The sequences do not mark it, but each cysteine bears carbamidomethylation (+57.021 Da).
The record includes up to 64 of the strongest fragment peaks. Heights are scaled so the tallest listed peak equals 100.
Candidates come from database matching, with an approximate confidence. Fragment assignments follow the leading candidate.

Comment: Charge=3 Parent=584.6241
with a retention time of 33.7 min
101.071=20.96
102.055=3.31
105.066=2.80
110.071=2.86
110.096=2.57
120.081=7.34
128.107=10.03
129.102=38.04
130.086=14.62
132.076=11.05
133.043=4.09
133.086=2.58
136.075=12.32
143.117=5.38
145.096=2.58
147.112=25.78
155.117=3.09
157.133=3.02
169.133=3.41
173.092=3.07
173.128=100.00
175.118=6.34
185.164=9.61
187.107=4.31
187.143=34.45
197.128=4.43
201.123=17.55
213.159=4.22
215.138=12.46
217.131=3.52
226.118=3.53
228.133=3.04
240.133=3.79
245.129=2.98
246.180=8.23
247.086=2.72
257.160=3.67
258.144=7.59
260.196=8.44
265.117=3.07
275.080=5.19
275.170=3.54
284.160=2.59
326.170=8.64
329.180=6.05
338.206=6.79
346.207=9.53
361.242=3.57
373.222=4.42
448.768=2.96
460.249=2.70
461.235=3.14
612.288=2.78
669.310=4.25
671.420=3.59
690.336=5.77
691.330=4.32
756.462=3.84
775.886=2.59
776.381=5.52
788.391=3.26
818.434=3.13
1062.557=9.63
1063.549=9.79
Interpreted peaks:
y1 +K: 147.112
y2 +Q: 275.170
y3 +A: 346.207
y4 +N: 460.249
y6 +TE: 690.336
y7 +K: 818.434
y9 +PF: 1062.557
y11^2+ +N[+0.9840]C: 669.310
y13^2+ +TI: 776.381
b2 +TV: 201.123
y1-H2O: 129.102
y1-NH3: 130.086
y2-H2O: 257.160
y2-NH3: 258.144
y3-NH3: 329.180
b3-H2O: 284.160
a2: 173.128
int(TI-CO): 187.143
int(TI-H2O): 197.128
int(TI): 215.138
int(PF-CO): 217.131
int(PF): 245.129
int(PFK): 373.222
immonium Q: 101.071
immonium E: 102.055
immonium F: 120.081
immonium C(cam): 133.043
Candidates:
* TVTIN[+0.9840]CPFKTENAQK (0.75)
* TVTINCPFKTEN[+0.9840]AQK (0.10)
* something else (0.15)
From protein: Polymeric immunoglobulin receptor (PIGR, P01833)
Organism: Homo sapiens

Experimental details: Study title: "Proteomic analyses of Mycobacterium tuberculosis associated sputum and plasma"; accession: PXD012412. Species listed for the study: Mycobacterium tuberculosis and Homo sapiens. The sample: extract: FASP tryptic digest. Enzyme used for proteolysis: trypsin. Fragmentation by HCD; spectra measured on Q Exactive.